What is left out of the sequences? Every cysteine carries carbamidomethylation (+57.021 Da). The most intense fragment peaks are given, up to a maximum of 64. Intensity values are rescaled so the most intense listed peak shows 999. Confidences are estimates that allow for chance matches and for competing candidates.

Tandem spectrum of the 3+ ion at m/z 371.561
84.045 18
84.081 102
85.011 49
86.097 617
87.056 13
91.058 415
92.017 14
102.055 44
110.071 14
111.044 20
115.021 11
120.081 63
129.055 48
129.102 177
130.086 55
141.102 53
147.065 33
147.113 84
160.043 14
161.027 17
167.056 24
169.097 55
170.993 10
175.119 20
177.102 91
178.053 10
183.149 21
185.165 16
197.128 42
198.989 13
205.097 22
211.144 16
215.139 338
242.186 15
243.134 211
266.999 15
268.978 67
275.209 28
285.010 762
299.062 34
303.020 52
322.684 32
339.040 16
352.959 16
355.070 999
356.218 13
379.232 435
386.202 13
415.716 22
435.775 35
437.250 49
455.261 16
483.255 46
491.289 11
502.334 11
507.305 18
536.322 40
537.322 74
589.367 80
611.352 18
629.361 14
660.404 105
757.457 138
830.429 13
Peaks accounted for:
84.045: imm(E-H2O)
84.081: imm(K-NH3)
86.097: imm(L/I)
87.056: imm(N)
102.055: imm(E)
129.102: y1-H2O
130.086: y1-NH3
147.113: y1
215.139: a2
243.134: b2
275.209: y2
356.218: b3
379.232: y7++
386.202: internal-ASNI
435.775: y8++
483.255: internal-PASNI
491.289: y9-H2O++
502.334: y4
589.367: y5
611.352: internal-PASNIK
660.404: y6
757.457: y7
Proposed peptide: LELPASNIKK
Chance of being right: 99%
Mods: none
Formula: C50H89N13O15
Share of listed intensity explained: 44%
Bonds covered: 7 of 9
Taxon: Staphylococcus aureus
Order not fixed by the main ion series: L1-E2, N7-I8

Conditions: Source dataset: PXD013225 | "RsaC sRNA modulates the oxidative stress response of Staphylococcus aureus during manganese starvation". Organism of origin: Staphylococcus aureus. Recorded for this sample: material: cytoplasmic proteins; method: label-free nanoLC-MS/MS. Digestion was done with trypsin.